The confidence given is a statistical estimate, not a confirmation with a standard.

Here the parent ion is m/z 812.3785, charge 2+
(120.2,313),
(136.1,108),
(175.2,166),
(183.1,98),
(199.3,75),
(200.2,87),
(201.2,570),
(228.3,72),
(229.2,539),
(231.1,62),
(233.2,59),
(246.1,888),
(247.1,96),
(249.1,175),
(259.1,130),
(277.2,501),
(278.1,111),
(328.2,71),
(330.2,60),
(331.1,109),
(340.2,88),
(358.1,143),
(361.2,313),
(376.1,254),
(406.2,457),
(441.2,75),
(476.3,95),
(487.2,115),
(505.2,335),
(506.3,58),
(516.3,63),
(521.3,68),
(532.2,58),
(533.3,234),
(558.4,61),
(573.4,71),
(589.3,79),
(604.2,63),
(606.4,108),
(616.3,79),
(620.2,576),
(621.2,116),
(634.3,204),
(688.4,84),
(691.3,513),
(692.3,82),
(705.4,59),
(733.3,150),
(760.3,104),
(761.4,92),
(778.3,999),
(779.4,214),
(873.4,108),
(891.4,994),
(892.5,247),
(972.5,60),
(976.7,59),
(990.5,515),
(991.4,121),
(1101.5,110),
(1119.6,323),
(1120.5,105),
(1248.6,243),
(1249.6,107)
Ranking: {"DLFEEVLSASGDDAR": "99%"}
Modifications: none
Theoretical neutral mass: 1622.7424 Da
Precursor mass error: +0.0 ppm
Backbone bonds with an ion: 13 of 14
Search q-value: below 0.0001
Neutral mass: 1622.742 Da
Interpreted peaks: 120.2 imm(F); 175.2 y1; 201.2 a2; 228.3 y2-18; 229.2 b2; 246.1 y2; 358.1 b3-18; 361.2 y3; 376.1 b3; 476.3 y4; 487.2 b4-18; 505.2 b4; 506.3 b4 iso1; 516.3 y5-17; 533.3 y5; 606.4 a5; 616.3 b5-18; 620.2 y6; 621.2 y6 iso1; 634.3 b5; 691.3 y7; 692.3 y7 iso1; 705.4 a6; 733.3 b6; 760.3 y8-18; 778.3 y8; 779.4 y8 iso1; 873.4 y9-18; 891.4 y9; 892.5 y9 iso1; 972.5 y10-18; 990.5 y10; 991.4 y10 iso1; 1101.5 y11-18; 1119.6 y11; 1120.5 y11 iso1; 1248.6 y12; 1249.6 y12 iso1

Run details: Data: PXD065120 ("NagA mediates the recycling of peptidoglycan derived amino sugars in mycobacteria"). The specimen is from Mycolicibacterium smegmatis. Recorded for this sample: material: whole cells; medium: Middlebrook 7H9; time: mid-exponential phase (OD600 0.8); genotype: nagA deletion mutant. The proteins had been digested by trypsin. Data were collected on Orbitrap Fusion. The fragment scans are low resolution (about ±0.5 m/z).